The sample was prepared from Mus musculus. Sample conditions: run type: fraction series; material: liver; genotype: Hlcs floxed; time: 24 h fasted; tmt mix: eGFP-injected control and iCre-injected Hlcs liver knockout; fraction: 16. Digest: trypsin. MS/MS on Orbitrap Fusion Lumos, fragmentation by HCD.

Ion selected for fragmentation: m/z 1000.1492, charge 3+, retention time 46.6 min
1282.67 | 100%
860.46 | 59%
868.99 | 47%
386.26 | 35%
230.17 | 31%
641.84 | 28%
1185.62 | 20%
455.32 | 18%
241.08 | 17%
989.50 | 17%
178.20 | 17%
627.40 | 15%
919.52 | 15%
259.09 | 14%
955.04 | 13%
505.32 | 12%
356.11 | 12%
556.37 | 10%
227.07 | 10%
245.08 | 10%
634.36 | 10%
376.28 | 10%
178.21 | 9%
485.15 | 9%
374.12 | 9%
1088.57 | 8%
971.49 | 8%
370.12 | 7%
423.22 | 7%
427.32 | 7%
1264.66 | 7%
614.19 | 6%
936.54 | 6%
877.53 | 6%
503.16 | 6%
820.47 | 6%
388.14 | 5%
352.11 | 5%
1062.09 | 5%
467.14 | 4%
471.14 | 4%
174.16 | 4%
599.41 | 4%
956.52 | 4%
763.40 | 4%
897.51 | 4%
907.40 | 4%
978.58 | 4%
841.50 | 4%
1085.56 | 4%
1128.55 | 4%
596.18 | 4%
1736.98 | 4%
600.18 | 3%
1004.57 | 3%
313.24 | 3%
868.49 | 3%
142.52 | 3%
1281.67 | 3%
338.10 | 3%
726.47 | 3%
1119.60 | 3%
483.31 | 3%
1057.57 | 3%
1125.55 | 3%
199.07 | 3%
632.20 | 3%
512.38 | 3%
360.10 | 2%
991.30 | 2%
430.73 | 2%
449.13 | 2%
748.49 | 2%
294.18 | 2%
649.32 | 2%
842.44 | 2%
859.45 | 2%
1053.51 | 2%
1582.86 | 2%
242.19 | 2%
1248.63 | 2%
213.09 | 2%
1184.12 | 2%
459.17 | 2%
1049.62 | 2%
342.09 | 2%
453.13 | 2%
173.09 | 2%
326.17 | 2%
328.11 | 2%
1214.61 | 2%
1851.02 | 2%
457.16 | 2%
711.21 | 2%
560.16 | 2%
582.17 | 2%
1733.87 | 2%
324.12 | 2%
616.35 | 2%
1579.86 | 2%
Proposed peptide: EDEEEEDDVATPK(+229.16)PPVEPEEEK(+229.16) (very strong, 99%)
Formula: C122[13C]8H202N26[15N]2O52; Precursor error: +0.9 ppm; Share of listed intensity explained: 76%; Bonds covered: 20 of 21; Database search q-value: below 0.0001; Taxon: Mus musculus; Neutral mass: 2997.426 Da; Residues whose order the peaks leave open: E1-D2
Interpreted peaks: y9 = 1282.67, y5 = 860.46, y11^2 = 868.99, tag ion = 230.17, y9^2 = 641.84, y8 = 1185.62, internal-PK(+229.16) = 455.32, internal-EE-H2O = 241.08, y6 = 989.50, internal-ATPK(+229.16) = 627.40, y12^2 = 919.52, internal-EE = 259.09, y13^2 = 955.04, y2 = 505.32, b3-H2O = 356.11, internal-TPK(+229.16) = 556.37, b2-H2O = 227.07, b2 = 245.08, y3 = 634.36, y1 = 376.28, b4-H2O = 485.15, b3 = 374.12, y7 = 1088.57, y6-H2O = 971.49, internal-EEE-H2O = 370.12, internal-PPVE = 423.22, internal-PK(+229.16)-CO = 427.32, y9-H2O = 1264.66, b5-H2O = 614.19, internal-PK(+229.16)PPVE = 877.53, b4 = 503.16, y10^2 = 820.47, internal-EEE = 388.14, y15^2 = 1062.09, y4 = 763.40, y11 = 1736.98, y14^2 = 1004.57, y16^2 = 1119.60, b5 = 632.20, internal-EDD = 360.10, b8 = 991.30, y5^2 = 430.73, internal-PK(+229.16)PPV = 748.49, internal-PPV = 294.18, internal-PPVEPE = 649.32, y5-H2O = 842.44, y18^2 = 1248.63, y17^2 = 1184.12, internal-EDDV = 459.17, internal-EDD-H2O = 342.09, internal-AT = 173.09, internal-PVE = 326.17, y3-H2O = 616.35